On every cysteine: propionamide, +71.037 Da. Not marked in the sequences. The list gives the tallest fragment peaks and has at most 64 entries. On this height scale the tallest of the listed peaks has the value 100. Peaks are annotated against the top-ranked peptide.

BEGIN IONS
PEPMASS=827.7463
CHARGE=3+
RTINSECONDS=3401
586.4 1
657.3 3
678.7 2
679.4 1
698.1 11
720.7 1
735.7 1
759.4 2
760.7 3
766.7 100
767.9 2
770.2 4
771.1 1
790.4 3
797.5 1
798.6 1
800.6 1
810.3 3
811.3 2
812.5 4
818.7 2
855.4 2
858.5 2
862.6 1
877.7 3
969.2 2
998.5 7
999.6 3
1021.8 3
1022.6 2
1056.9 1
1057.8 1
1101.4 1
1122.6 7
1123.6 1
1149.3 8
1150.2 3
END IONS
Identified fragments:
- 858.5: y8+
- 770.2: y13++
- 877.7: y15++ +SQ
- 1021.8: y17++ +CN
- 1149.3: y20++ +PSA
- 766.7: y20+++
- 812.5: b14++
Ranking:
#1 LAPSACNSQPWHFIVVDEPATK (90%)
Modified residues: only the fixed ones
Calculated mass: 2480.2158 Da
Precursor error: +0.5 ppm
Explained intensity: 62%
Bond coverage: 5 of 21
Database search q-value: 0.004
Precursor neutral mass: 2480.217 Da
Residues the ladder does not order: L1-A2, P3-A5, C6-N7, S8-Q9, P10-I14, V15-K22

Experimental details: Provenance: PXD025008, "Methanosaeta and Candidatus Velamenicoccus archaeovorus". Metaproteomics of a methanogenic limonene-degrading enrichment culture containing Methanosaeta and the Omnitrophica (OP3) epibiont Candidatus Velamenicoccus archaeovorus, to study its predatory metabolism. Two replicate cultures were split by differential centrifugation into three cell fractions (10kS cells, 100S aggregates, 100S cells), each separated by SDS-PAGE into 10 gel slices. Sample details: run type: fraction series; organism: Methanosaeta and Candidatus Velamenicoccus archaeovorus (enrichment culture); material: cells; medium: methanogenic medium with limonene as carbon source; fraction: gel slice 10. Digestion: trypsin. Fragmentation was carried out by CID, with LTQ Orbitrap Velos as the instrument. The fragment scans are low resolution (about ±0.5 m/z).